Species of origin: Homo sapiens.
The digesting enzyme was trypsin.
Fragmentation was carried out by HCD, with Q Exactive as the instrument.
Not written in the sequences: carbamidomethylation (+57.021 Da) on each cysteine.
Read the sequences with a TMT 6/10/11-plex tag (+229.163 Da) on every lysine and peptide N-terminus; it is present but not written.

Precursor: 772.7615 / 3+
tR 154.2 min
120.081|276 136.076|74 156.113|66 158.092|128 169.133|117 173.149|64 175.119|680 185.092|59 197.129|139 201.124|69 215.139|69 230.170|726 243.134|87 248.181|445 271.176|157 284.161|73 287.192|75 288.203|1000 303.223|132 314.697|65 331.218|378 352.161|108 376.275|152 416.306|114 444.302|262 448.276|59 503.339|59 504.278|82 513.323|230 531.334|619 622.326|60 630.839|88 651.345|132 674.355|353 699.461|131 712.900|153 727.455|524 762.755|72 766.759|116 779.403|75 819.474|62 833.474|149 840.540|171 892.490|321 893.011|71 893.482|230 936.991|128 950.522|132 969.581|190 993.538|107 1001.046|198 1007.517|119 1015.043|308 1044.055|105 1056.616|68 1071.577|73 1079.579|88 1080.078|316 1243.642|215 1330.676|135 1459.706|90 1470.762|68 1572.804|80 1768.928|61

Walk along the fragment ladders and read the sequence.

A precursor at m/z 772.7615 with charge 3+ means a neutral mass of 2315.263 Da.

y-ion ladder, read starting at the C-terminus, from H2O plus a proton (19.018):
y1 175.119: +156.101 = R
y2 288.203: +113.084 = L/I
y4 504.278: +216.075 = perhaps D + T, or E + S (order unknown)
y5 651.345: +147.067 = F
y6 779.403: +128.058 = Q
y7 892.490: +113.087 = L/I
y8 1007.517: +115.027 = D
Spacing between the final y ion and MH+: 1308.75 = a stretch that the mass alone does not identify

b series from the N-terminal end, starting value H+ (1.007):
b1 331.218: +330.211 = T with the terminal +229.16
b2 444.302: +113.084 = L/I
b3 531.334: +87.032 = S
b5 727.455: +196.121 = perhaps P + V (order unknown)
b6 840.540: +113.085 = L/I
b7 969.581: +129.041 = E
b8 1056.616: +87.035 = S

The complement of y 1007.517 lies 253.14 from b 1056.616: perhaps P + R (order unknown)

What the steps support is TLS[gap 196.121]LES[gap 253.14]DLQF[gap 216.075]LR; they leave the rest open. Mass does not tell L from I, so L stands for either.

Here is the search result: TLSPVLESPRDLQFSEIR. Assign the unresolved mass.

PV weighs 196.121, for the gap of 196.121.
PR weighs 253.154, for the gap of 253.14.
SE weighs 216.075, for the gap of 216.075.
Its calculated mass is 2315.269 Da, and the precursor gives 2315.263.

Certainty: 99%
Fragment ions: immonium F (120.081) | y1-NH3 (158.092) | internal PV-CO (169.133) | y1 (175.119) | internal SP (185.092) | internal PV (197.129) | internal LS (201.124) | internal LE-CO (215.139) | cleaved tag (230.170) | internal LE (243.134) | y2-NH3 (271.176) | internal SPV (284.161) | y2 (288.203) | a1 (303.223) | b1 (331.218) | a2 (416.306) | b2 (444.302) | a3 (503.339) | y4 (504.278) | b3-H2O (513.323) | b3 (531.334) | y10-NH3^2+ (622.326) | y10^2+ (630.839) | y5 (651.345) | y11^2+ (674.355) | a5 (699.461) | b11^2+ (712.900) | b5 (727.455) | precursor-H2O^3+ (766.759) | y6 (779.403) | b13^2+ (833.474) | b6 (840.540) | y7 (892.490) | y15^2+ (893.482) | y16^2+ (936.991) | b15^2+ (950.522) | b7 (969.581) | y17^2+ (993.538) | y8 (1007.517) | b16^2+ (1015.043) | b8 (1056.616) | b17^2+ (1071.577) | y10-NH3 (1243.642) | y11-NH3 (1330.676) | y12-NH3 (1459.706) | y13-NH3 (1572.804) | y15-NH3 (1768.928)